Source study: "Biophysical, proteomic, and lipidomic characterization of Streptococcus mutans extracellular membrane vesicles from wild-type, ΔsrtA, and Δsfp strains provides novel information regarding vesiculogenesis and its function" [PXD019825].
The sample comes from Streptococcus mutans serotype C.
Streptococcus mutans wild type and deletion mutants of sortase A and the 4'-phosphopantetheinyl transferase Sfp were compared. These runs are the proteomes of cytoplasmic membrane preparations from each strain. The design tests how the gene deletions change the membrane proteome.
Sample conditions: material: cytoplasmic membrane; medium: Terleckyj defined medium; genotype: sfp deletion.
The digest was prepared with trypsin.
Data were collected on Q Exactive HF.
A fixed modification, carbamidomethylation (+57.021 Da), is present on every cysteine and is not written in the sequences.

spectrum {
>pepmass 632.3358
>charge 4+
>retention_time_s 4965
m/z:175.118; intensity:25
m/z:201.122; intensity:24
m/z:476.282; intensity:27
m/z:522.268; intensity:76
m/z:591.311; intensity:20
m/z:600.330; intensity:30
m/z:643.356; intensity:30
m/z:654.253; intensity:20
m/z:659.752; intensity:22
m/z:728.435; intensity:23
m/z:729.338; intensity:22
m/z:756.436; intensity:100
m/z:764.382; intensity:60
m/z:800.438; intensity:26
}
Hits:
1) FRPELLITVGYTDEKIEPSYR - 0.90
PTMs: none; Theoretical neutral mass: 2525.3166 Da; Mass error: -1.0 ppm; Explained intensity: 67%; Backbone bonds with an ion: 7 of 20; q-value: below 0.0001; Protein: Nitroreductase family protein (IGS65_002115, A0AAX1K3F2); Location: 170-190; Organism: Streptococcus mutans
Marked peaks: 175.12 [y1], 522.27 [y4], 764.38 [y6], 729.34 [y12 2+], 201.12 [b3 2+], 643.36 [b5], 756.44 [b6]